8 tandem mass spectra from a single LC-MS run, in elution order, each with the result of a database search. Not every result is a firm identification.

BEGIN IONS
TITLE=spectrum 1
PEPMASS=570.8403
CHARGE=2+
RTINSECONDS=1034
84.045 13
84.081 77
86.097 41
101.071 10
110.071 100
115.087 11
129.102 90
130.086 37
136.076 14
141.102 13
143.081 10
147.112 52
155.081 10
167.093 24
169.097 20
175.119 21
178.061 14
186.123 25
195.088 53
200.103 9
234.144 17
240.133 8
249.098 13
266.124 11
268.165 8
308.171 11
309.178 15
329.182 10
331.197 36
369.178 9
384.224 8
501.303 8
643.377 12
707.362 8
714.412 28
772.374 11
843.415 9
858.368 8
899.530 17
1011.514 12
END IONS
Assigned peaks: y_1 = 147.112; y_5 = 501.303; y_7 = 643.377; y_8 = 714.412; y_9 = 899.530; b_2 = 143.081; y_1-H2O = 129.102; y_1-NH3 = 130.086; a_2 = 115.087; internal GPL = 268.165; immonium K-NH3 = 84.081; immonium L/I = 86.097
Putative IDs:
1. AAVK[Carbamidomethyl]AAASGPLK (90%)
Calculated monoisotopic mass: 1139.6663 Da; Error: -0.2 ppm; Bond coverage: 6 of 11

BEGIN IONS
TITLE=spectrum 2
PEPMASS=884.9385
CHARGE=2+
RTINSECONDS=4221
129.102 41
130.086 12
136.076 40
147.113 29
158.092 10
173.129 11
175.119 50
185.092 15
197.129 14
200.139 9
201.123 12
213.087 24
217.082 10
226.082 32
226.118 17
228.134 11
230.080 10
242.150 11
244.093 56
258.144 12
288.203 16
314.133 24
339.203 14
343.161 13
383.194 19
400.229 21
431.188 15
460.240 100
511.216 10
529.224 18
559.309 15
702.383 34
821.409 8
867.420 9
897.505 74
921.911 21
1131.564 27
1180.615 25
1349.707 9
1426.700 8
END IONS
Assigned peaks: y_1 = 147.113; y_4 = 460.240; y_5 = 559.309; y_9 = 897.505; b_2 = 244.093; b_3 = 343.161; y_1-H2O = 129.102; y_1-NH3 = 130.086; y_2-H2O = 258.144; b_2-H2O = 226.082; internal PGA = 226.118; internal GAI = 242.150; internal PDT = 314.133; internal PGAI = 339.203; internal PDTSQ = 529.224
Putative IDs:
1. ENVPDTSQPGAIVPSEK as its M+1 isotope (50%)
2. ENVPDTSQ[Deamidated]PGAIVPSEK (40%)
The extra dalton could be deamidation or an isotope peak.

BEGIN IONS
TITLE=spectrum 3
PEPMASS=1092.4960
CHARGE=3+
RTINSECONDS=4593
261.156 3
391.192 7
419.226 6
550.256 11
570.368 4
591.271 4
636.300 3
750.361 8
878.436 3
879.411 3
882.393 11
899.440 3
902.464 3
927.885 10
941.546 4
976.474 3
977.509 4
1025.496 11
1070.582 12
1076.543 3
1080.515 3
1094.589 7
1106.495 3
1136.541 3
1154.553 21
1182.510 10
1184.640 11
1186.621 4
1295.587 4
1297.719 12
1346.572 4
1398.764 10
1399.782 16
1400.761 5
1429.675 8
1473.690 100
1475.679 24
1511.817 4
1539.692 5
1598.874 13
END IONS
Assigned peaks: y_5 = 550.256; y_7 = 750.361; y_8 = 878.436; y_9 = 1025.496; y_10 = 1154.553; y_10-H2O = 1136.541
Putative IDs:
1. NAPSTSHTLNTPNNNDDNNVEFQSISSSNR as its M+1 isotope (45%)
2. something else (55%)

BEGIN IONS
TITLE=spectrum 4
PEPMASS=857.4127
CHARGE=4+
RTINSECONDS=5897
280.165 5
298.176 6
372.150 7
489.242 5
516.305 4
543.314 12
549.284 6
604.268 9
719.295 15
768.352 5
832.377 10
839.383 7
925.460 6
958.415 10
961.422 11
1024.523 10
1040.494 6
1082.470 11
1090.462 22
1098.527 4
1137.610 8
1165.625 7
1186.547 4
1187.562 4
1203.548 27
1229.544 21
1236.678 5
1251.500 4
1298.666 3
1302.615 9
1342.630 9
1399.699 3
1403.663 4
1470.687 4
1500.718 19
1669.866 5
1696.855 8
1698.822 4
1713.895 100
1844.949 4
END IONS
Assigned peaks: y_5 = 543.314; y_8 = 925.460; y_9 = 1024.523; y_10 = 1137.610; y_11 = 1236.678; b_10 = 958.415
Putative IDs:
1. GNVAGDSKNDPPKEAESFM[Oxidation]AQVIVMNHPGEIK as its M+1 isotope (35%)
2. GNVAGDSKNDPPKEAESFM[Oxidation]AQ[Deamidated]VIVMNHPGEIK (15%)
3. something else (50%)
The extra dalton could be deamidation or an isotope peak.

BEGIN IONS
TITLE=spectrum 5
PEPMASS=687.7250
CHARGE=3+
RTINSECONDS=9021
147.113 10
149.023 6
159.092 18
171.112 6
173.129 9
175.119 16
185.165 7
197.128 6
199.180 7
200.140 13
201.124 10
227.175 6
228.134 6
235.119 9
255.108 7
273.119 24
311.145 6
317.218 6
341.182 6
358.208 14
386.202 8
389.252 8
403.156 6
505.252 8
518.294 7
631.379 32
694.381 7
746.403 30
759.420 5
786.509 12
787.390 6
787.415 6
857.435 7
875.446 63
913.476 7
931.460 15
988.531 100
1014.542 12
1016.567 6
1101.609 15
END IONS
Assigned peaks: y_1 = 147.113; y_3 = 317.218; y_8 = 786.509; b_8 = 787.415; b_10 = 1014.542; a_2 = 171.112; a_8 = 759.420
Putative IDs:
1. TPASHPPVINM[Oxidation]ITAAILAVK as its M+1 isotope (75%)
2. something else (25%)

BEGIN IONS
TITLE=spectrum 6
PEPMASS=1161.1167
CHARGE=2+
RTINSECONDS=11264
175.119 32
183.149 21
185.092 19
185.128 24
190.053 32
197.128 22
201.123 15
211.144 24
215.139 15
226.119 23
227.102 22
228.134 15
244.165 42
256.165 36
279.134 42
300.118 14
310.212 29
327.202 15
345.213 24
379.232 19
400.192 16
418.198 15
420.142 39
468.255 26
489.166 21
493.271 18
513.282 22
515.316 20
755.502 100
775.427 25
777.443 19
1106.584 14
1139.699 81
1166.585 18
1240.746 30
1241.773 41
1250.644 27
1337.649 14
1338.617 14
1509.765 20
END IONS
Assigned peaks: y_2 = 244.165; y_3 = 345.213; y_5 = 515.316; y_7 = 777.443; b_2 = 185.128; b_3 = 256.165; b_4 = 327.202; b_5 = 513.282
Putative IDs:
1. ALAAWWLSNESSLNYVGLTPK as its M+1 isotope (30%)
2. ALAAWWLSNESSLN[Deamidated]YVGLTPK (30%)
3. ALAAWWLSN[Deamidated]ESSLNYVGLTPK (25%)
The extra dalton could be deamidation or an isotope peak.

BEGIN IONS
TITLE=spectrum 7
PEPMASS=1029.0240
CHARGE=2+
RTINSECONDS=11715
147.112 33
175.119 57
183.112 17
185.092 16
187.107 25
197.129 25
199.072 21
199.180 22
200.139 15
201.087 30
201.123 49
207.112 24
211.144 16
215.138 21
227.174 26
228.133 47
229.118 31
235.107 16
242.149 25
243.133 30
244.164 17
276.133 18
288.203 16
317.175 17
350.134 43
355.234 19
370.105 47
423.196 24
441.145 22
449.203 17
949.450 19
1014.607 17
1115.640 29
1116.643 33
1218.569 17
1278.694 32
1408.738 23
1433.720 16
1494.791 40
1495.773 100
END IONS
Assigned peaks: y_1 = 175.119; y_2 = 288.203; y_11 = 1115.640; y_12 = 1278.694; b_2 = 187.107; b_4 = 449.203; internal ALG = 242.149; internal SFD = 350.134; y_11 M+1 = 1116.643
Putative IDs:
1. VSFDLSEYTGEVVALGTLR as its M+1 isotope (90%)
Calculated monoisotopic mass: 2055.0524 Da; Bond coverage: 6 of 18

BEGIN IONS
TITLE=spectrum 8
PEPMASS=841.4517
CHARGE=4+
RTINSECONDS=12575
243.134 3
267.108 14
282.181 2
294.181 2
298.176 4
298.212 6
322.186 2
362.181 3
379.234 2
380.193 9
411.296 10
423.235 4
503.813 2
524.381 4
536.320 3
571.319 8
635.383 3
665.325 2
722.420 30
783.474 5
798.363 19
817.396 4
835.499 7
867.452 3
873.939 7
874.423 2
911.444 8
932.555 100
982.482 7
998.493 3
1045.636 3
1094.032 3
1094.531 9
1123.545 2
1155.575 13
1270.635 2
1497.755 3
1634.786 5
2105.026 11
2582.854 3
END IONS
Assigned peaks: y_2 = 322.186; y_3 = 423.235; y_4 = 536.320; y_5 = 635.383; y_6 = 722.420; y_7 = 835.499; y_8 = 932.555; y_9 = 1045.636; b_2 = 267.108; b_3 = 380.193; b_7 = 798.363; b_8 = 911.444; b_9 = 982.482; b_16++ = 817.396; b_17++ = 873.939; b_3-H2O = 362.181; b_6-H2O = 665.325; b_21-H2O++ = 1094.032; b_21-NH3++ = 1094.531; internal EI = 243.134; internal PLS = 298.176
Putative IDs:
1. HEITTTDLAATN[Deamidated]GVAHIIEDTLIPLSVITFR (90%)
Calculated monoisotopic mass: 3361.7769 Da; Error: +0.2 ppm; Bond coverage: 15 of 30

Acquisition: Taxon: Schistosoma mansoni. Recorded for this sample: material: male head; time: adult, 45 days after mouse infection; sex: male. Proteolysis: trypsin.